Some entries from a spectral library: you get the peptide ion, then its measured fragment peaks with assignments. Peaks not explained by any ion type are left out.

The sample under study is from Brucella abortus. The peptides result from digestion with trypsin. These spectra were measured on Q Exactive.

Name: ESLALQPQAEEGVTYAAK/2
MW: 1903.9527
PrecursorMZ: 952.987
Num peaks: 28
157.134 35 internal LA-CO
185.129 93 internal LA
217.082 36 b2
218.151 32 y2
242.150 35 internal LQ
272.161 46 y3-NH3
312.156 290 b3-H2O
330.166 154 b3
383.193 222 b4-H2O
401.204 228 b4
426.201 37 internal PQAE
452.253 46 y4
486.294 48 a5
496.278 86 b5-H2O
511.254 32 y10-NH3 2+
514.288 81 b5
553.300 104 y5
632.312 86 y12 2+
687.835 32 y13-NH3 2+
709.387 94 y7
838.424 99 y8
967.475 83 y9
1038.512 132 y10
1166.566 32 y11
1245.608 37 y12-H2O
1263.626 999 y12
1374.653 183 y13-NH3
1504.757 40 y14
Probability: 0.99

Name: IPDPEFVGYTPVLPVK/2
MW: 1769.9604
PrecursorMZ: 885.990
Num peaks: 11
147.113 262 y1
326.171 273 b3
343.234 999 y3
652.442 349 y6
685.319 205 internal PDPEFV
723.411 272 y13 2+
973.576 812 y9
1072.643 385 y10
1219.701 400 y11
1445.812 324 y13
1560.829 189 y14
Probability: 0.99

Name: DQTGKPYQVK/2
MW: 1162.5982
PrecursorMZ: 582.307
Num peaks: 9
129.103 547 y1-H2O
147.113 154 y1
244.094 699 b2
246.184 157 y2
389.182 177 internal PYQ
516.282 127 y9-NH3 2+
634.361 999 y5
819.467 429 y7
920.517 416 y8
Probability: 0.99

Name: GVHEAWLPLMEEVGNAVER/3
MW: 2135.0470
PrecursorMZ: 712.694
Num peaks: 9
175.120 191 y1
304.166 218 y2
645.331 999 y6
680.320 218 b6
744.399 639 y7
793.397 632 b7
873.447 185 y8
1002.478 529 y9
1133.518 219 y10
Probability: 0.99

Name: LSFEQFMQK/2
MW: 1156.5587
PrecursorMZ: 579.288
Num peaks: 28
120.081 999 immonium F
129.103 145 y1-H2O
130.087 51 y1-NH3
147.113 148 y1
173.129 433 a2
201.124 278 b2
207.113 261 internal SF-CO
235.109 48 internal SF
249.124 182 internal FE-CO
257.161 148 y2-H2O
260.107 46 internal MQ
275.171 135 y2
277.119 149 internal FE
279.116 56 internal FM
330.182 74 b3-H2O
387.168 139 internal FEQ-H2O
405.176 254 internal FEQ
406.214 315 y3
552.248 61 internal FEQF
553.281 315 y4
664.316 263 y5-NH3
681.343 227 y5
792.366 145 y6-H2O
810.385 414 y6
957.453 503 y7
1026.465 48 y8-H2O
1027.448 68 y8-NH3
1044.488 578 y8
Probability: 0.99